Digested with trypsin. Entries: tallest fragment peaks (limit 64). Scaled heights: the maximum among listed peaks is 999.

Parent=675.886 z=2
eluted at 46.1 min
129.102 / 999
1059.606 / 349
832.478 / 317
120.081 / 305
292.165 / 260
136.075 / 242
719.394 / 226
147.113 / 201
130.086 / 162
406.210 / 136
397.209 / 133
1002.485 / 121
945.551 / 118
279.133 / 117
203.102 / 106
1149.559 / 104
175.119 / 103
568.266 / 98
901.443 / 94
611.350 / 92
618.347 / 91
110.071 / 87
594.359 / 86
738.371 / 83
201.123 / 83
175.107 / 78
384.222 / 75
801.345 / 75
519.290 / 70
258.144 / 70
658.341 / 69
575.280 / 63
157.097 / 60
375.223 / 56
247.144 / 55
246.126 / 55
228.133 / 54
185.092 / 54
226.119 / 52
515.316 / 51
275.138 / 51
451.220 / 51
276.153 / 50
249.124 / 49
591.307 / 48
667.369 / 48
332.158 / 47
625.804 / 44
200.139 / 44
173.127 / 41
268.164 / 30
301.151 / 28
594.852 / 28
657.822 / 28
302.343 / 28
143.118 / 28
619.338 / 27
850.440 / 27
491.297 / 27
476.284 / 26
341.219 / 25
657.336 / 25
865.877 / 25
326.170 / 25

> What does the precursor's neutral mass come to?
Subtract 1.00728 from the m/z and multiply the result by 2: 1349.757 Da.

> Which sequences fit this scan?
YKNIITGSVVEK [99%]

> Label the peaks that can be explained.
129.102 → y1-H2O
130.086 → y1-NH3
136.075 → Imm-Y
147.113 → y1
258.144 → y2-H2O
275.138 → b2-NH3
276.153 → y2
292.165 → b2
341.219 → internal-NII
375.223 → y3
406.210 → b3
491.297 → a4
519.290 → b4
594.359 → y11++
618.347 → y6
667.369 → parent-NH3++
719.394 → y7
832.478 → y8
1059.606 → y10

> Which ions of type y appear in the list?
y1, y2, y3, y6, y7, y8, y10 and y11.

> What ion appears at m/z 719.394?
For m/z 719.394, the assignment is y7: the last 7 residues (TGSVVEK), charge 1+.

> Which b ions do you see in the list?
b2, b3 and b4.